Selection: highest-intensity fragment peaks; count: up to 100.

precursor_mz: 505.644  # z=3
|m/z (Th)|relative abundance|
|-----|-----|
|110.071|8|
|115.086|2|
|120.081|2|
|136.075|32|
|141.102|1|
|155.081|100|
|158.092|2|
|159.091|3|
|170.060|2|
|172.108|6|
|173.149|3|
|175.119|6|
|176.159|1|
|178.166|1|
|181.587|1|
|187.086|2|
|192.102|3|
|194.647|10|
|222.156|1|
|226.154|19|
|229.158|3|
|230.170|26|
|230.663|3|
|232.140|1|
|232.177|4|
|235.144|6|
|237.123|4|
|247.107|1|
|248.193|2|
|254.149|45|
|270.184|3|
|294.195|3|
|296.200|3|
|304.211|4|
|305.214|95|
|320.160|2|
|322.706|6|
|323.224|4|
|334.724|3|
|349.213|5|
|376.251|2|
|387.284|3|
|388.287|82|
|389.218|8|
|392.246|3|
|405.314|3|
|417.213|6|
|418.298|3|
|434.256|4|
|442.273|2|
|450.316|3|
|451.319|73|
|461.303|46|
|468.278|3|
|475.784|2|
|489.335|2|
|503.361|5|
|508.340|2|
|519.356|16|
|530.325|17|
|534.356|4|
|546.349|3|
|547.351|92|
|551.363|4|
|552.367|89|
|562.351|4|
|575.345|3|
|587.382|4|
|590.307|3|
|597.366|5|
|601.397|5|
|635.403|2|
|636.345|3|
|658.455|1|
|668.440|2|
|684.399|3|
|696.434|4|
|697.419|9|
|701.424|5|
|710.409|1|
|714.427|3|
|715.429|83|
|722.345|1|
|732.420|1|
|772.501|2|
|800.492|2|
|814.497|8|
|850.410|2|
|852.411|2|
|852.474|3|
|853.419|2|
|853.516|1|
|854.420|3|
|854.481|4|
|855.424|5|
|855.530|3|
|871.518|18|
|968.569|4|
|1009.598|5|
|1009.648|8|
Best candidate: NK(+304.21)PGVYTK(+304.21)
Confidence in the match: 0.99
Elemental formula: C57[13C]14H117N13[15N]4O18 | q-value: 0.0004 | Precursor neutral mass: 1513.910 Da | Residues whose order the peaks leave open: N1-K2
Peak identities: [(451.32, "y(1)"), (552.37, "y(2)"), (715.43, "y(3)"), (814.50, "y(4)"), (871.52, "y(5)"), (968.57, "y(6)"), (547.35, "b(2)"), (322.71, "b(3)^2+"), (701.42, "b(4)"), (800.49, "b(5)"), (534.36, "y(2)-18"), (697.42, "y(3)-18"), (349.21, "y(3)-18^2+"), (853.52, "y(5)-18"), (475.78, "y(6)-18^2+"), (530.33, "b(2)-17"), (684.40, "b(4)-17"), (519.36, "a(2)"), (772.50, "a(5)"), (155.08, "int. PG"), (254.15, "int. PGV"), (320.16, "int. GVY"), (417.21, "int. PGVY"), (587.38, "int. K(+304.21)PG"), (136.08, "Imm-Y"), (305.21, "tag ion")]

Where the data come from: The sample was obtained from Mus musculus. Experimental condition: material: chondrocytes; extract: total protein (unenriched); fraction: 09. Digestion enzyme: trypsin. The instrument in this experiment was Orbitrap Fusion Lumos.